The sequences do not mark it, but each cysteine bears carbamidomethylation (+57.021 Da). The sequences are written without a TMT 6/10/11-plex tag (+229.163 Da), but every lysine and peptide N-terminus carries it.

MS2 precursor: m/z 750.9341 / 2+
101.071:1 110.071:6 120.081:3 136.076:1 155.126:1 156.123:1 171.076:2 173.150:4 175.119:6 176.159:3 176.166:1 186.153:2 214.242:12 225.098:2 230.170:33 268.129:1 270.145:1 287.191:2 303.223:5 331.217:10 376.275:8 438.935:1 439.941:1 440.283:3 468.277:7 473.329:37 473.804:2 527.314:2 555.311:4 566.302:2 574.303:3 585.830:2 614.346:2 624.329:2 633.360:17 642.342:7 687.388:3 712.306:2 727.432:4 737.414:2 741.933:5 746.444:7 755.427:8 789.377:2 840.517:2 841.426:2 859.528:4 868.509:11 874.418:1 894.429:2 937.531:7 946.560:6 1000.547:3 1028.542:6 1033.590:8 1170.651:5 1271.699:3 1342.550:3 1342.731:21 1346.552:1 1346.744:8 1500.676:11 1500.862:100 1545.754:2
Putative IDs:
1. THSSLLCPK	0.99
Modified residues: only the fixed ones
Precursor mass error: +0.0 ppm
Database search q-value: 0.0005
Species: Homo sapiens
Observed mass: 1499.854 Da
Stretches of unproven order: none
Annotation: 110.071 Imm-H, 230.170 cleaved tag, 303.223 a1, 331.217 b1, 376.275 y1, 440.283 a2, 468.277 b2, 473.329 y2, 527.314 a3, 555.311 b3, 585.830 y8^2, 614.346 a4, 624.329 b4-18, 633.360 y3, 642.342 b4, 727.432 a5, 737.414 b5-18, 741.933 p-18^2, 746.444 y4, 755.427 b5, 840.517 a6, 859.528 y5, 868.509 b6, 946.560 y6, 1000.547 a7, 1028.542 b7, 1033.590 y7, 1170.651 y8, 1500.862 p

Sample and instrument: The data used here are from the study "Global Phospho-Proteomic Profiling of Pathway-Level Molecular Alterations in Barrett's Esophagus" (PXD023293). The sample material stems from Homo sapiens. Conditions of this sample: material: esophageal biopsy; multiplexed: Barrett's esophagus, paired adjacent normal and non-Barrett's control biopsies. The protein sample was treated with trypsin for digestion. The measurements were made on Q Exactive HF-X. Note that fragments of known charge are reported as if singly charged.